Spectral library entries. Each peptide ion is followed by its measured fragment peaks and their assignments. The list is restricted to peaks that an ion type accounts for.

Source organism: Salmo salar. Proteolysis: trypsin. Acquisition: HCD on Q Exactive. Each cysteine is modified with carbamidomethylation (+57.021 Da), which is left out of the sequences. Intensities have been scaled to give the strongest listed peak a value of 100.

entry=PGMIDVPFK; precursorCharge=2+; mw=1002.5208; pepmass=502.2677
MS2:
104.053,15 [Imm-M]
120.081,19 [Imm-F]
127.087,14 [a2]
129.102,21 [y1-H2O]
130.087,20 [y1-NH3]
147.113,26 [y1]
155.081,68 [b2]
189.069,6 [internal-GM]
197.128,6 [internal-VP]
217.134,26 [internal-PF-CO]
229.120,4 [internal-ID]
245.129,19 [internal-PF]
258.127,5 [a3]
276.172,3 [y2-H2O]
286.122,28 [b3]
294.181,25 [y2]
302.152,5 [internal-GMI]
360.158,6 [internal-MID]
371.211,11 [a4]
373.220,5 [y3-H2O]
391.234,100 [y3]
399.204,6 [b4]
417.179,10 [internal-GMID]
472.295,3 [y4-H2O]
490.304,24 [y4]
496.222,8 [b5-H2O]
514.232,14 [b5]
605.327,9 [y5]
613.298,7 [b6]
718.412,12 [y6]
849.451,6 [y7]
906.473,29 [y8]
END
Probability correct: 99%